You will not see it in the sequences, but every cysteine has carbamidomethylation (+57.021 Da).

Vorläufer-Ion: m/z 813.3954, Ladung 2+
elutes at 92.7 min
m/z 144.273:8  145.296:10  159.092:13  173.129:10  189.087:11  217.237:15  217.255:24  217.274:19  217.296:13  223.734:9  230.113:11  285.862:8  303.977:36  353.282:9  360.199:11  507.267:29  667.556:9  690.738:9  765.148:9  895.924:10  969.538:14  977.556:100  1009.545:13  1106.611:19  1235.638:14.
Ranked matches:
  STSDEEPFLIFANR | 90%
Mods: none | Elemental formula: C72H108N18O25 | Mass error: +1.8 ppm | Explained intensity: 38% | Source protein: Prolow-density lipoprotein receptor-related protein 1 isoform X1 (lrp1aa, A0AC58GRC7) | Residues: 3042-3055 | Protein's organism: Danio rerio | Order not shown by the fragments: S1-T2, S3-D4, P7-I10, A12-R14
Marked peaks:
b2 189.087
y3 360.199
y4 507.267
y8 977.556
y10 1235.638

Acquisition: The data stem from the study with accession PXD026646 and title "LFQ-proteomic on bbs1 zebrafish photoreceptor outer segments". In terms of species, the sample is from Danio rerio. The sample: material: photoreceptor outer segments (retina); genotype: bbs1 knockout; time: adult, 5 months; extract: sucrose gradient enriched outer segments. Protease: trypsin. Measured on Q Exactive HF (HCD).